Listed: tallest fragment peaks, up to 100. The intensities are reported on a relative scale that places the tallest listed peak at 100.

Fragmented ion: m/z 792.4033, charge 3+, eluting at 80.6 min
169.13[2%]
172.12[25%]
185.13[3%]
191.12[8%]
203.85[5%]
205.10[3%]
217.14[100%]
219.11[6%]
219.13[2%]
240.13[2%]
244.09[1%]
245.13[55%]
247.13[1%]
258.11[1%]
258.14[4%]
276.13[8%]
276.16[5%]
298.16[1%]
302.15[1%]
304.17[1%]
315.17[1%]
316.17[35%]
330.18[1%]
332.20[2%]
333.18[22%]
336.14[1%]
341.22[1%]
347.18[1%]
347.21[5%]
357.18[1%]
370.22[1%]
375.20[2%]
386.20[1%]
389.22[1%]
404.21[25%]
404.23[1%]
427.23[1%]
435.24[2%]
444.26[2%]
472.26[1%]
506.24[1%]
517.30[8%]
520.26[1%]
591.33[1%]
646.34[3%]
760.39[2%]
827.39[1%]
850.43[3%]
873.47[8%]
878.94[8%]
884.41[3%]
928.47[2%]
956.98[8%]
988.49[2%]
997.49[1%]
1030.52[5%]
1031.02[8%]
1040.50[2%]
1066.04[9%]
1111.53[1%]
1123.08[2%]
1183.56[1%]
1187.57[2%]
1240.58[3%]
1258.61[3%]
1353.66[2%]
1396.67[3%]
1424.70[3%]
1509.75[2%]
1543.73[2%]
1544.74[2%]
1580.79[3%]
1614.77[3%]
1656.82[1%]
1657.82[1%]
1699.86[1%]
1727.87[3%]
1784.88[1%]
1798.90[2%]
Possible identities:
- MLAFGVGPSIREEDLNEIAGEK: 0.99
Formula: C103H167N27O35S
Calculated monoisotopic mass: 2374.1839 Da
Explained intensity: 77%
Backbone bonds with an ion: 14 of 21
Residues whose order the peaks leave open: M1-L2, P8-E13, E21-K22
Assignments: 185.13 (int(LA)), 191.12 (int(AF-CO)), 205.10 (int(FG)), 217.14 (a2), 219.11 (int(AF)), 244.09 (int(NE)), 245.13 (b2), 258.11 (int(AGE)), 258.14 (y2-H2O), 276.13 (int(AFG)), 276.16 (y2), 298.16 (b3-H2O), 304.17 (int(FGV)), 315.17 (y3-H2O), 316.17 (b3), 332.20 (int(LAF)), 333.18 (y3), 357.18 (int(LNE)), 375.20 (int(AFGV)), 386.20 (y4-H2O), 389.22 (int(LAFG)), 404.21 (y4), 517.30 (y5), 520.26 (b5), 646.34 (y6), 760.39 (y7), 850.43 (y15 2+), 873.47 (y8), 878.94 (y16 2+), 928.47 (y17 2+), 956.98 (y18 2+), 988.49 (y9), 1030.52 (y19 2+), 1031.02 (y19 2+ isotope), 1066.04 (y20 2+), 1699.86 (y15)

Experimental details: Proteins were cut into peptides with trypsin. The spectra were recorded on Q Exactive.